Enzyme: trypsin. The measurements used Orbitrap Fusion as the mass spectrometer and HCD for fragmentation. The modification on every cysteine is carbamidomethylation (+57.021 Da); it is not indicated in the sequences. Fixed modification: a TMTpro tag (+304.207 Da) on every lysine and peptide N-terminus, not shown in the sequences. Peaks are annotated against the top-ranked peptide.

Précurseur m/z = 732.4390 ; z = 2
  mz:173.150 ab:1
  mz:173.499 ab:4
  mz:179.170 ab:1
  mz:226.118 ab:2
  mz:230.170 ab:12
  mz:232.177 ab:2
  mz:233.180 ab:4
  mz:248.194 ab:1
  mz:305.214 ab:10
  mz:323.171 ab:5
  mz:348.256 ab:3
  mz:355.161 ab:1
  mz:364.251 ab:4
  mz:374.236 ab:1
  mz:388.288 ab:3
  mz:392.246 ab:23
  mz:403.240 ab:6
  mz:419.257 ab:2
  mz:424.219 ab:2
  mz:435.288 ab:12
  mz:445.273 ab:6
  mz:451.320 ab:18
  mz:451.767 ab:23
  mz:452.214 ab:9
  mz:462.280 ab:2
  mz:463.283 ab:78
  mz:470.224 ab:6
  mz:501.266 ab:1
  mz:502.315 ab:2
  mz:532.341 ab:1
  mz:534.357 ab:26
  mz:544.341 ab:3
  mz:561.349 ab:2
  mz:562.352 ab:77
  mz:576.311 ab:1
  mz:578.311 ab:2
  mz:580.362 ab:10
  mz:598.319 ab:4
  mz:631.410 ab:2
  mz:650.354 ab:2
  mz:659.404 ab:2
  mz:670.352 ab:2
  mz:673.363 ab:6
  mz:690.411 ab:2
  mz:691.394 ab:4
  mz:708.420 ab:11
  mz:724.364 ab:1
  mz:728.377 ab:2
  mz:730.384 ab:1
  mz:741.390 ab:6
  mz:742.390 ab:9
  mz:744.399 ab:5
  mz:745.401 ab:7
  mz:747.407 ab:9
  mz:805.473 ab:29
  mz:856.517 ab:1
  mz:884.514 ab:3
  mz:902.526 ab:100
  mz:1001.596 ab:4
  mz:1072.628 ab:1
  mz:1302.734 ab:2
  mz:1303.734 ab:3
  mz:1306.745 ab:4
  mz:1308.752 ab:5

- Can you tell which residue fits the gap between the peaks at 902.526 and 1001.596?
  The spacing comes out at 99.070. That corresponds to valine (V), residue mass 99.068.

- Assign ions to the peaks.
  451.320: y1 +K
580.362: y2 +E
708.420: y3 +Q
805.473: y4 +P
403.240: y4++
902.526: y5 +P
451.767: y5++
1001.596: y6 +V
1072.628: y7 +A
392.246: b1 +S
463.283: b2 +A
562.352: b3 +V
659.404: b4 +P
884.514: b6 +PQ
690.411: y3-H2O
691.394: y3-NH3
445.273: b2-H2O
544.341: b3-H2O
364.251: a1
435.288: a2
534.357: a3
631.410: a4
856.517: a6
226.118: int PQ
323.171: int PPQ
355.161: int PQE
452.214: int PPQE
305.214: whole tag

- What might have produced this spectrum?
  SAVPPQEK (secure, 99%)

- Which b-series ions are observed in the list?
  b1, b2, b3, b4 and b6.